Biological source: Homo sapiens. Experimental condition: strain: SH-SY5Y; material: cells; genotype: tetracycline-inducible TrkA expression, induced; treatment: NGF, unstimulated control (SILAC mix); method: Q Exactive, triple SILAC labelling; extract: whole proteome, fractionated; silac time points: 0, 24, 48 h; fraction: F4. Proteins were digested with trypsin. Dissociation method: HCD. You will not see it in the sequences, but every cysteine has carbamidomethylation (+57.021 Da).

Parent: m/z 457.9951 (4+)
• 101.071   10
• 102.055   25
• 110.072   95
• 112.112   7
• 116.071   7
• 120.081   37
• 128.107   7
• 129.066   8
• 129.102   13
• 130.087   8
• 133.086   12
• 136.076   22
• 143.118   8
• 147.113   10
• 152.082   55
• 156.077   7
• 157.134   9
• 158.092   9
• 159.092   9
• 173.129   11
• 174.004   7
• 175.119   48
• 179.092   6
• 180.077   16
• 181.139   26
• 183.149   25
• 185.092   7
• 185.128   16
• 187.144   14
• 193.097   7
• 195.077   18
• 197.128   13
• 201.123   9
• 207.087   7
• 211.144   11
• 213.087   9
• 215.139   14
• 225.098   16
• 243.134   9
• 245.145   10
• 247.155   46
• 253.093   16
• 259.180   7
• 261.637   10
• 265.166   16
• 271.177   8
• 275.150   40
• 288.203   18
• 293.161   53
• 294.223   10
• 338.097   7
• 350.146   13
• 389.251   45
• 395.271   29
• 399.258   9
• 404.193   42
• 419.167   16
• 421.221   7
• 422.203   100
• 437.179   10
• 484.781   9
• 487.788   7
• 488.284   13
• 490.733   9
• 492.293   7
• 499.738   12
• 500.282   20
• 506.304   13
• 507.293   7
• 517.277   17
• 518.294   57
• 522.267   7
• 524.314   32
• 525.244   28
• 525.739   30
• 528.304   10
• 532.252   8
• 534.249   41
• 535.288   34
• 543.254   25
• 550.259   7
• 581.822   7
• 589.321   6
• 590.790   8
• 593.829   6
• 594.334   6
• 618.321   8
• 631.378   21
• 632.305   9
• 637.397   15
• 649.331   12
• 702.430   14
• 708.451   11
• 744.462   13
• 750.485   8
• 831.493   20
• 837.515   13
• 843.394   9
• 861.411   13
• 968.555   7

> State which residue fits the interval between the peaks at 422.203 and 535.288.
Subtraction gives 113.085, which matches the residue mass of leucine or isoleucine (L/I) (113.084).

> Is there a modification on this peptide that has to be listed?
Yes; acetylation on the N-terminus.

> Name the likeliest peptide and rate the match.
(ac)-HLEINPDHSIIETLR
Estimated confidence: 99%

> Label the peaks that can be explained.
{"imm(E)": 102.055, "imm(H)": 110.072, "a1": 152.082, "y1-NH3": 158.092, "int SI-CO": 173.129, "y1": 175.119, "b1": 180.077, "int PD-CO": 185.092, "int TL-CO": 187.144, "int TL-H2O": 197.128, "int SI": 201.123, "int HS-H2O": 207.087, "int PD": 213.087, "int TL": 215.139, "int HS": 225.098, "int LE": 243.134, "int DH": 253.093, "a2": 265.166, "y2-NH3": 271.177, "b2-H2O": 275.150, "y2": 288.203, "b2": 293.161, "int PDH": 350.146, "y3": 389.251, "b3-H2O": 404.193, "b3": 422.203, "int PDHS": 437.179, "y8²⁺": 484.781, "b8-H2O²⁺": 490.733, "b8²⁺": 499.738, "y4-H2O": 500.282, "a4": 507.293, "b4-H2O": 517.277, "y4": 518.294, "b9-H2O²⁺": 534.249, "b4": 535.288, "b9²⁺": 543.254, "int PDHSI": 550.259, "b10-H2O²⁺": 590.790, "y5": 631.378, "b5-NH3": 632.305, "b5": 649.331, "y6": 744.462, "y7": 831.493, "b7-H2O": 843.394, "b7": 861.411, "y8": 968.555}